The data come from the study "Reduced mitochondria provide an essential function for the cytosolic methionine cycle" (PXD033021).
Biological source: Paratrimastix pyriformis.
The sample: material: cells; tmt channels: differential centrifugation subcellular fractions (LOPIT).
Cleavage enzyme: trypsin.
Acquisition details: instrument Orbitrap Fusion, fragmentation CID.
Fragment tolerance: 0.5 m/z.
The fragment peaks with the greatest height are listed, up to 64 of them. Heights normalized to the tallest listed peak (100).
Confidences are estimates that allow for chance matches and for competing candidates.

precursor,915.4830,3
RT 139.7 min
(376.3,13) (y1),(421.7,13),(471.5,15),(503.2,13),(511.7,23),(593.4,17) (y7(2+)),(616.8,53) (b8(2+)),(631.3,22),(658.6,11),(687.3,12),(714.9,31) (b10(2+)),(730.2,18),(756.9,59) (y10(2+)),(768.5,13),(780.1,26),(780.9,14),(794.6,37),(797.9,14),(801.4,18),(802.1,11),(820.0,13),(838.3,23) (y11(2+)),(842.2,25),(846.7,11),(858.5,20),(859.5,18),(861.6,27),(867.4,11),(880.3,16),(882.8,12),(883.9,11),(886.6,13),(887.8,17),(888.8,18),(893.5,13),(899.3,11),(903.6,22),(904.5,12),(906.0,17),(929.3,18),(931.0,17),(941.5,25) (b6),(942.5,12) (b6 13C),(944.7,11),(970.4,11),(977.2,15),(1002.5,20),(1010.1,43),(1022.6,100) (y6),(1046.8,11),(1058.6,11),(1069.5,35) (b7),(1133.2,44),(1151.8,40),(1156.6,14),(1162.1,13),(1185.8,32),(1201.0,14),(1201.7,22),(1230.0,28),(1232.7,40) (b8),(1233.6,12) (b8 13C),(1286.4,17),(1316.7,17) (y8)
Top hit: [TMT6plex]-ELQELVQYPVMYPEQYEK[TMT6plex] (prob. 90%)
Molecular formula: C121[13C]8H196N24[15N]2O37S
Error: +3.2 ppm
Intensity explained: 32%
Bonds covered: 7 of 17
Protein: Cell division control protein 48 E (PAPYR_6990, A0ABQ8UE22)
Residues: 554-571
Stretches of unproven order: E1-V6, P9-V10, P13-E17